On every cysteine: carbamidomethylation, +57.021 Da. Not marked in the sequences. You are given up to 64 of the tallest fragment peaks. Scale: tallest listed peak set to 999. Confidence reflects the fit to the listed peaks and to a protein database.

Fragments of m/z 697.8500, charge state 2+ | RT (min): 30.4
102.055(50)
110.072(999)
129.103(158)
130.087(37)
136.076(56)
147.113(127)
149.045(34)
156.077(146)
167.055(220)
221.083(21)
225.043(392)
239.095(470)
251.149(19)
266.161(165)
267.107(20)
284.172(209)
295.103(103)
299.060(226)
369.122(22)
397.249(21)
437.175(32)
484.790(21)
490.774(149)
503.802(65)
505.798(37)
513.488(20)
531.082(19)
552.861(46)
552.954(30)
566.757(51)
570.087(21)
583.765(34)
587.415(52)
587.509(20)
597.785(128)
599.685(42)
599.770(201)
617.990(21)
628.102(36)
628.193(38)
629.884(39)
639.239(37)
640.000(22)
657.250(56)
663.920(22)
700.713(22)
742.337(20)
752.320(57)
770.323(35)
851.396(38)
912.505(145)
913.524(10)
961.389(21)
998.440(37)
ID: ESEHSSLVELHK
P(correct): 0.99
Not ruled out: none close
Formula: C59H95N17O22 | Matched intensity: 43% | Cleavages seen: 6 of 11 | Precursor neutral mass: 1393.685 Da
Assignments:
102.055(50) a1
110.072(999) imm(H)
129.103(158) y1-H2O
130.087(37) y1-NH3
136.076(56) none
147.113(127) y1
149.045(34) none
156.077(146) none
167.055(220) none
221.083(21) none
225.043(392) none
239.095(470) none
251.149(19) none
266.161(165) y2-H2O
267.107(20) none
284.172(209) y2
295.103(103) none
299.060(226) none
369.122(22) none
397.249(21) y3
437.175(32) none
484.790(21) none
490.774(149) none
503.802(65) none
505.798(37) none
513.488(20) none
531.082(19) none
552.861(46) none
552.954(30) none
566.757(51) none
570.087(21) none
583.765(34) none
587.415(52) none
587.509(20) none
597.785(128) none
599.685(42) none
599.770(201) none
617.990(21) none
628.102(36) none
628.193(38) none
629.884(39) none
639.239(37) b6-H2O
640.000(22) none
657.250(56) b6
663.920(22) none
700.713(22) none
742.337(20) a7
752.320(57) b7-H2O
770.323(35) b7
851.396(38) b8-H2O
912.505(145) y8
913.524(10) none
961.389(21) none
998.440(37) b9

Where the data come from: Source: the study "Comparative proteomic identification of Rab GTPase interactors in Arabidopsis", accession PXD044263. The sample is from Arabidopsis thaliana. Sample details: strain: Col-0; material: roots; treatment: naphthyl acetic acid; dose: 5 µM; time: 3 days after treatment (17 days growth); medium: 0.3x Murashige and Skoog, 1% sucrose, liquid; extract: anti-GFP co-immunoprecipitation of crosslinked microsomes. Protease used: trypsin. Run on Q Exactive.